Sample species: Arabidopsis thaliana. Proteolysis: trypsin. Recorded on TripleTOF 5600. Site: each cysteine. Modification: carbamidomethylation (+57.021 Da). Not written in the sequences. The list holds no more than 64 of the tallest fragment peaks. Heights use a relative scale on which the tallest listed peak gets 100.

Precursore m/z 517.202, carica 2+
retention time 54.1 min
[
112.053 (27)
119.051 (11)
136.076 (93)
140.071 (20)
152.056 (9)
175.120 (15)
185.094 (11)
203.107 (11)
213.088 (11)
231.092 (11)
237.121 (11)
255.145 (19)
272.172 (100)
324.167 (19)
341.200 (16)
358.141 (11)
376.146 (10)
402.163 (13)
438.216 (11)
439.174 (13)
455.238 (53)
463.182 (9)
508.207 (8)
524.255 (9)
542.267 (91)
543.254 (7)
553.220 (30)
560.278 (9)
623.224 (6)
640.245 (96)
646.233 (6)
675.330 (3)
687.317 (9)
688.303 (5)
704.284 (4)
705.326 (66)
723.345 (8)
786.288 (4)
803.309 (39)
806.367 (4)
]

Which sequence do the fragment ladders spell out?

Converting the precursor at m/z 517.202 (2+) to neutral mass gives 1032.389 Da.

y series read C-terminus first; origin at water plus a proton (19.018):
y1 175.120: +156.102 = R
y2 272.172: +97.052 = P
y3 439.174: +167.002 = S(+79.97)
y4 553.220: +114.046 = N
y5 640.245: +87.025 = S
y6 803.309: +163.064 = Y
MH+ exceeds the last y ion by 230.09, corresponding to a mass that would fit E + T

From these steps alone: [gap 230.09]YSNS[+79.9663]PR.

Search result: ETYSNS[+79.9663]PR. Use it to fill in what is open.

ET weighs 230.090, for the gap of 230.09.
Its calculated mass is 1032.391 Da, and the precursor gives 1032.389.

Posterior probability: 99%
Marked peaks: 136.076: Y immonium | 175.120: y1 | 213.088: b2-H2O | 255.145: y2-NH3 | 272.172: y2 | 376.146: b3-H2O | 402.163: y6 2+ | 439.174: y3 | 455.238: y4-H3PO4 | 463.182: b4-H2O | 508.207: p-H2O 2+ | 542.267: y5-H3PO4 | 553.220: y4 | 623.224: y5-NH3 | 640.245: y5 | 705.326: y6-H3PO4 | 786.288: y6-NH3 | 803.309: y6 | 806.367: y7-H3PO4